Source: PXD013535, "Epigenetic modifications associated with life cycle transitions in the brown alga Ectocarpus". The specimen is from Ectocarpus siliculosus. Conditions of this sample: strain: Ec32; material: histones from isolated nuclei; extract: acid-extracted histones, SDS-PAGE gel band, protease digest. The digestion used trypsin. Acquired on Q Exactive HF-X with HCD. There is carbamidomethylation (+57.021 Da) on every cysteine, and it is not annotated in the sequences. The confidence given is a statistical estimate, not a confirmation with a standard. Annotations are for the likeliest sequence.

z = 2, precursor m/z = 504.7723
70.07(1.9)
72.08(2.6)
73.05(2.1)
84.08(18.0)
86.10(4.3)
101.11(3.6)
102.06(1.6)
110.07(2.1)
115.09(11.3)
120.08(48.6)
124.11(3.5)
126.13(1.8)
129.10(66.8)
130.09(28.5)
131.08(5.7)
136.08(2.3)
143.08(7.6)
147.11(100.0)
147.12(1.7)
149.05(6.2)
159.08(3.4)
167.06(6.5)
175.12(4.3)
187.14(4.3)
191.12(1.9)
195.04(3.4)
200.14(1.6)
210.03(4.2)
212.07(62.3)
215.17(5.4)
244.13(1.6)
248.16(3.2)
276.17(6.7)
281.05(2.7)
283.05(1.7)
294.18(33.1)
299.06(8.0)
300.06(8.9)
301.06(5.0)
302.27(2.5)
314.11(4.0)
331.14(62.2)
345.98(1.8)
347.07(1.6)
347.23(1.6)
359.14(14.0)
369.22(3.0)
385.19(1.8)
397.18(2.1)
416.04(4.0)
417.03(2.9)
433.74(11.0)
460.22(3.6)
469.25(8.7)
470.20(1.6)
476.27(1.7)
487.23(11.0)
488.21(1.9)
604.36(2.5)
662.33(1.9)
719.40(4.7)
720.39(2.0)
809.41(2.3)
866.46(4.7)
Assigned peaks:
mz,ion
147.11,y1
248.16,y2
347.23,y3
476.27,y4
604.36,y5
719.40,y6
866.46,y7
433.74,y7++
469.25,y8++
143.08,b2
662.33,b6
129.10,y1-H2O
130.09,y1-NH3
115.09,a2
72.08,V immonium
84.08,K-NH3 immonium
101.11,K immonium
102.06,E immonium
120.08,F immonium
Candidate peptides: {"AAFDKEVTK": "almost certain, 99%"}
Molecular formula: C45H73N11O15
Monoisotopic mass: 1007.5288 Da
Error: +1.3 ppm
Bond coverage: 8 of 8
Source protein: Trifunctional purine biosynthetic protein adenosine-3 (Esi_0081_0020, D8LT70)
Protein positions: 644-652
Taxon: Ectocarpus siliculosus
Precursor neutral mass: 1007.530 Da
Stretches of unproven order: none